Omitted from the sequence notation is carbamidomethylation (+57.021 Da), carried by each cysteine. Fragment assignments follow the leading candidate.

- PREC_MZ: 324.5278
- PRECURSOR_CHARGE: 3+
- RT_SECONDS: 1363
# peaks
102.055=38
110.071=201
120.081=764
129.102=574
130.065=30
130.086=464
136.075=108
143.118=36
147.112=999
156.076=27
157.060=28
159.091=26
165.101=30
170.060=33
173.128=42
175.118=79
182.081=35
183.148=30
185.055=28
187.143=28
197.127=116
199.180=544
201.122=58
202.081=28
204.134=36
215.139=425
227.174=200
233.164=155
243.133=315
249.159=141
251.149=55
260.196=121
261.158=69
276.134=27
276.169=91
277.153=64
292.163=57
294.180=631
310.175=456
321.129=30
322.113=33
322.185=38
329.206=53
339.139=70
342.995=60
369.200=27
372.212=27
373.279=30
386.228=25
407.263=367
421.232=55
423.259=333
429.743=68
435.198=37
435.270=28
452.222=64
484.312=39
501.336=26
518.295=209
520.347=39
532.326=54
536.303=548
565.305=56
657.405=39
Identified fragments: 147.11 (y1 +K), 294.18 (y2 +F), 407.26 (y3 +L), 204.13 (y3²⁺), 520.35 (y4 +L), 657.41 (y5 +H), 329.21 (y5²⁺), 386.23 (y6²⁺ +N), 429.74 (y7²⁺ +S), 201.12 (b2 +IS), 452.22 (b4 +NH), 565.31 (b5 +L), 129.10 (y1-H2O), 130.09 (y1-NH3), 276.17 (y2-H2O), 277.15 (y2-NH3), 421.23 (y7-NH3²⁺), 435.20 (b4-NH3), 173.13 (a2), 199.18 (internal-LL-CO), 202.08 (internal-SN), 227.17 (internal-LL), 233.16 (internal-LF-CO), 251.15 (internal-HL), 261.16 (internal-LF), 321.13 (internal-SNH-H2O), 339.14 (internal-SNH), 110.07 (H immonium), 120.08 (F immonium)
First choice: ISNHLLFK, 0.99
Modified residues: none; Chemical formula: C46H74N12O11; Precursor error: +1.6 ppm; Explained intensity: 62%; Cleavages seen: 7 of 7; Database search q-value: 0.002; Order not fixed by the main ion series: none

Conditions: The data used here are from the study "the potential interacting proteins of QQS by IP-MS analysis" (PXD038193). Derived from Arabidopsis thaliana. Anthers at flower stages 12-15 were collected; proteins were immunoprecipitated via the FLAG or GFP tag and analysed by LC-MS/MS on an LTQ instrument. Protein cleavage by trypsin. Data were collected with HCD fragmentation on LTQ.